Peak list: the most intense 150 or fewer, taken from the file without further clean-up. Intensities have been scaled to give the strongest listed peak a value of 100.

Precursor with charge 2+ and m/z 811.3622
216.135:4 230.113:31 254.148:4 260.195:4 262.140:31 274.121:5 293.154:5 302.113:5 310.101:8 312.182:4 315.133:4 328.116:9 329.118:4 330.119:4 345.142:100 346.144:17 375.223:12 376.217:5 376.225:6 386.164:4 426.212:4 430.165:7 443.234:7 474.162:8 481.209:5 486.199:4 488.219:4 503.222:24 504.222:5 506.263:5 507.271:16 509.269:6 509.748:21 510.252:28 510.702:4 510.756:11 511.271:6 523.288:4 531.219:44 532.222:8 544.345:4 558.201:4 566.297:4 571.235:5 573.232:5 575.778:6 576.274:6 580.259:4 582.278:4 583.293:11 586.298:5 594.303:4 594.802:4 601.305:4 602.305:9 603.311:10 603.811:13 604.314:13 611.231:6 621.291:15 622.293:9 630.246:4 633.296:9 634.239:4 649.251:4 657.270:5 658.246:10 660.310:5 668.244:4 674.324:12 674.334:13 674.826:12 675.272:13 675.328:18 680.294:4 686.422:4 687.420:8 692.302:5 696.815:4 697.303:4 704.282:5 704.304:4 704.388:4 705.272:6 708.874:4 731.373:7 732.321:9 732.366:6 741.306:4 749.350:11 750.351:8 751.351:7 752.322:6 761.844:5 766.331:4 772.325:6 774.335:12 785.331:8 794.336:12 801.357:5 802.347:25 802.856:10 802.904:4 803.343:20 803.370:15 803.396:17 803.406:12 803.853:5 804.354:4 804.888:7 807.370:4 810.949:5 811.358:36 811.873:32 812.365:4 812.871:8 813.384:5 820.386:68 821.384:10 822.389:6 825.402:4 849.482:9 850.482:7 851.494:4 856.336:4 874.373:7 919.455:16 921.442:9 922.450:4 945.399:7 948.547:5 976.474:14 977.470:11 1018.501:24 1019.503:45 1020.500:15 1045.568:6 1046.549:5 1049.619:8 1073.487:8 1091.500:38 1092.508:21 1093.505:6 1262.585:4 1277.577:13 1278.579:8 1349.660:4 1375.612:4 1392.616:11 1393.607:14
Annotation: 230.113 b2, 262.140 y2, 274.121 internal-DW-CO, 302.113 internal-DW, 328.116 b3-NH3, 329.118 b3-NH3 isotope, 345.142 b3, 346.144 b3 isotope, 375.223 y3, 376.225 y3 isotope, 474.162 internal-DWN[Deamidated]G, 488.219 internal-QDML, 503.222 a4, 504.222 a4 isotope, 506.263 y4, 531.219 b4, 532.222 b4 isotope, 621.291 y5, 622.293 y5 isotope, 696.815 y12(2+), 732.321 y6-NH3, 749.350 y6, 750.351 y6 isotope, 751.351 y6 2nd isotope, 752.322 y13-NH3(2+), 802.347 b7, 803.370 y7-NH3, 811.358 p(2+), 820.386 y7, 821.384 y7 isotope, 822.389 y7 2nd isotope, 856.336 b8-NH3, 919.455 y8, 976.474 y9, 977.470 y9 isotope, 1073.487 y10-H2O, 1091.500 y10, 1092.508 y10 isotope, 1093.505 y10 2nd isotope, 1277.577 y11, 1278.579 y11 isotope, 1392.616 y12, 1393.607 y12 isotope
Shortlist:
* TQDWN[Deamidated]GVAQDMLDK (0.99)
Theoretical neutral mass: 1620.7090 Da
Precursor mass error: +0.5 ppm
Explained intensity: 46%
Bonds covered: 11 of 13
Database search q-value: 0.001

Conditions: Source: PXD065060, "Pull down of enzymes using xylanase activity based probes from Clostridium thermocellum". The biological material was derived from Acetivibrio thermocellus DSM 2360. Experimental condition: strain: DSM 2360; material: secretome; medium: MTC medium with cellobiose. The proteins had been digested by trypsin. Acquisition was done on timsTOF HT.